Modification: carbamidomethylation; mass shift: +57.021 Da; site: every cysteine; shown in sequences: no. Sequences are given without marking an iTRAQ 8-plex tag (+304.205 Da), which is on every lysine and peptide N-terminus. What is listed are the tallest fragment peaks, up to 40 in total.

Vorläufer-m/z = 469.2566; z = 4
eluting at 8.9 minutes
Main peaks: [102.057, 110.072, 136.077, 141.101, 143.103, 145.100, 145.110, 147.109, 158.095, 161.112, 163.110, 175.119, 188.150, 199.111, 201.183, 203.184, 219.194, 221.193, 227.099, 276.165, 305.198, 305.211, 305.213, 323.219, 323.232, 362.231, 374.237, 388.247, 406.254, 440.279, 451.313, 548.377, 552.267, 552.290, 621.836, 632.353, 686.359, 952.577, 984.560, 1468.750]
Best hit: TPEEEKFETR (0.99)
PTMs: only the fixed ones
Chemical formula: C68[13C]14H132N20[15N]2O27
Monoisotopic mass: 1873.0043 Da
Mass error: -3.7 ppm
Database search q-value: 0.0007
Precursor neutral mass: 1872.997 Da
Stretches of unproven order: F7-E8
Peak identities: y1-NH3 (158.095), y1 (175.119), y2 (276.165), intact tag (305.211), b1 (406.254), y4 (552.267), y7++ (621.836), b3 (632.353), y8++ (686.359), y5 (984.560), y9 (1468.750)

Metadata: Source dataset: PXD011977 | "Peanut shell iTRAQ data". The analysed material came from Arachis hypogaea. Conditions of this sample: run type: fraction series; material: shell; extract: high-pH reversed-phase peptide fraction; itraq channels: mixed treatment conditions. Proteolytic enzyme: trypsin. Spectra from TripleTOF 5600.